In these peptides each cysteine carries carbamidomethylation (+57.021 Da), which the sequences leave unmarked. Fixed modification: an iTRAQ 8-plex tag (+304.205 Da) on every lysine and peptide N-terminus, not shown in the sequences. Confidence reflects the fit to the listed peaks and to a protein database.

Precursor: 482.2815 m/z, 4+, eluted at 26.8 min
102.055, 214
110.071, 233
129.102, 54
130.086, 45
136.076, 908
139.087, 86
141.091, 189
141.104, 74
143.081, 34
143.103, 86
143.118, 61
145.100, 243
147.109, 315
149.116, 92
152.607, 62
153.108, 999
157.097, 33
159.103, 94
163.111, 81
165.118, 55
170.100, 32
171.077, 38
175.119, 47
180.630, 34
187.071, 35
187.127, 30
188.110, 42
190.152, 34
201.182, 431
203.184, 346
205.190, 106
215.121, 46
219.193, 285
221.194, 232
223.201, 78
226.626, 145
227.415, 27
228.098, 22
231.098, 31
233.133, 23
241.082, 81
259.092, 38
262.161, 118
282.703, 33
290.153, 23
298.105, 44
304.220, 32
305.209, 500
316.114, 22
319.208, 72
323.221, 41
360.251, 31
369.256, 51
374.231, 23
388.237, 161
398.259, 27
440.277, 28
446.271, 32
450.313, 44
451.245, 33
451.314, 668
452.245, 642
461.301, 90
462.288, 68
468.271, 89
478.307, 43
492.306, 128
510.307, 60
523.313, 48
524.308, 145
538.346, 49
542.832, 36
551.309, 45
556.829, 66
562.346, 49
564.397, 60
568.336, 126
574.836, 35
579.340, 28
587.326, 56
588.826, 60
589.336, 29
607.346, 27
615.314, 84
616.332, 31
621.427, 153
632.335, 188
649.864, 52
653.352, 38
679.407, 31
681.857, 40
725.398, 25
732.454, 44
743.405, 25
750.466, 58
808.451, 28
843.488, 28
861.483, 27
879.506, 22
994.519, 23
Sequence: M[Oxidation]YKEEGLK (99%)
Precursor mass error: -4.7 ppm
Bonds covered: 7 of 7
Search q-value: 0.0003
Protein: Solute carrier family 25 member 3 (SLC25A3, A0A452G9E1)
Protein positions: 207-214
Protein's organism: Capra hircus
Precursor neutral mass: 1925.097 Da
Order not fixed by the main ion series: none
Assignments: 102.055 (E immonium), 136.076 (Y immonium), 282.703 (y2^2), 298.105 (int EEG-18), 305.209 (whole tag), 316.114 (int EEG), 451.314 (y1), 452.245 (b1), 524.308 (b3^2), 551.309 (b2-64), 564.397 (y2), 587.326 (a2), 588.826 (b4^2), 615.314 (b2), 621.427 (y3), 653.352 (b5^2), 681.857 (b6^2), 732.454 (y4-18), 750.466 (y4), 861.483 (y5-18), 879.506 (y5)

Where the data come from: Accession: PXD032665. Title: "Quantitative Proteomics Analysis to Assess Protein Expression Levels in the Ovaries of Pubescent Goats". Sampled organism(s): Capra hircus. The digestion used trypsin. Instrument of acquisition: Q Exactive HF.